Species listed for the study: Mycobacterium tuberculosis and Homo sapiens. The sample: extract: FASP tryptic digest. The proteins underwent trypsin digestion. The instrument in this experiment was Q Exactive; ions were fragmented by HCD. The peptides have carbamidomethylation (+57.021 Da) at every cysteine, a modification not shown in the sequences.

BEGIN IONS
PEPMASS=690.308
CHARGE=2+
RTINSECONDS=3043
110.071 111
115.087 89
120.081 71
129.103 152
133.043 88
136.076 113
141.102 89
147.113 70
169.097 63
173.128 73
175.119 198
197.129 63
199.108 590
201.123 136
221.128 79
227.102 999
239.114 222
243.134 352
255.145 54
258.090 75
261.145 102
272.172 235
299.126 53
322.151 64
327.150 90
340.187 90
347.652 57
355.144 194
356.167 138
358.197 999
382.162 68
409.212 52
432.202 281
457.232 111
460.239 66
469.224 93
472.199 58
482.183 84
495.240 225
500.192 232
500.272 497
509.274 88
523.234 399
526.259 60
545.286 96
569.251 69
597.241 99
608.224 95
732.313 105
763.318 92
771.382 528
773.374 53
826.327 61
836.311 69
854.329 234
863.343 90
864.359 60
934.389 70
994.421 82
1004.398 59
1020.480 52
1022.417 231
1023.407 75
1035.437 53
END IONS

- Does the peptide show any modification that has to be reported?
  None to report.

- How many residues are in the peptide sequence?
  The peptide has 12 residues.

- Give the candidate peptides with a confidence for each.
  THTCPPCPAPEL [confident]

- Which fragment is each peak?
  y2	261.145
y3	358.197
b2	239.114
b4	500.192
b5	597.241
b6++	347.652
b7	854.329
b9	1022.417
y2-H2O	243.134
y3-H2O	340.187
b3-H2O	322.151
b4-H2O	482.183
b7-H2O	836.311
b9-H2O	1004.398
a4	472.199
a5	569.251
a9	994.421
int. CPP	355.144
int. PPCPA	523.234
imm. H	110.071
imm. C(cam)	133.043

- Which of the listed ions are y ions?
  y2 and y3.